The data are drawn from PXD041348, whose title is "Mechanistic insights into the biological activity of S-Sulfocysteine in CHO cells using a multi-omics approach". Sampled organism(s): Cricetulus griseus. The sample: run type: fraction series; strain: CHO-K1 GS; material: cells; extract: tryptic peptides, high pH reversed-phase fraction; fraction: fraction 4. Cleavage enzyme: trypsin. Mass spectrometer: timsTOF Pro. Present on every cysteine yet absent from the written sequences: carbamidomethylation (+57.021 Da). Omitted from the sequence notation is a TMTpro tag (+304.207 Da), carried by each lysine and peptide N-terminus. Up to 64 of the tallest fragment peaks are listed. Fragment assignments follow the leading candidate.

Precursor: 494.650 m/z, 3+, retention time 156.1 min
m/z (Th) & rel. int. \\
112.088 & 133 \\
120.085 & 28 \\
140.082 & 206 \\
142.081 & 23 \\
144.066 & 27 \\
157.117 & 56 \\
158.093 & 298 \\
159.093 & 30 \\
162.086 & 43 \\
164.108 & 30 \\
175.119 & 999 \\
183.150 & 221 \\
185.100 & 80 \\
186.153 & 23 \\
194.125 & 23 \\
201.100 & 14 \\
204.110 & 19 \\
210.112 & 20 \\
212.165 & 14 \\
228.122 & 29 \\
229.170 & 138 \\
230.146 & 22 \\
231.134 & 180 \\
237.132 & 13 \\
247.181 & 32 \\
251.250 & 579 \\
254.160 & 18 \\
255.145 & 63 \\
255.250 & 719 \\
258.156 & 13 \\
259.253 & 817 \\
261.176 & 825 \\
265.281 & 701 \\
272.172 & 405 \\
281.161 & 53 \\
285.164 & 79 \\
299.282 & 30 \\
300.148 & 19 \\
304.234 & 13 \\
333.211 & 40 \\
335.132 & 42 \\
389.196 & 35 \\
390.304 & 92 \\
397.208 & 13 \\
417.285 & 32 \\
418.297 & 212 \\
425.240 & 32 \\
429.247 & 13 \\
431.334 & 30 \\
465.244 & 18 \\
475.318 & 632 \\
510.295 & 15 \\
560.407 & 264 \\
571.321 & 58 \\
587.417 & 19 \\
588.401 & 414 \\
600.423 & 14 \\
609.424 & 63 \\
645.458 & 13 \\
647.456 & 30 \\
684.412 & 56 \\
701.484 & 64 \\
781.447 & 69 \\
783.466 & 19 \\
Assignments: y1 +R (175.12) | y2 +P (272.17) | y5 +LAD (571.32) | y6 +I (684.41) | y7 +P (781.45) | b1 +L (418.30) | b2 +G (475.32) | b3 +L (588.40) | b4 +I (701.48) | y1-NH3 (158.09) | y2-H2O (254.16) | y2-NH3 (255.15) | y3-H2O++ (185.10) | a1 (390.30) | a3 (560.41) | int. LADP (397.21) | R-NH3 immonium (112.09)
Suggested sequence: LGLIPILADPR, 99%
Molecular formula: C63[13C]7H121N15[15N]2O17 | Calculated mass: 1480.9302 Da | Backbone bonds with an ion: 8 of 10 | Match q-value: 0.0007 | Residues the ladder does not order: L7-D9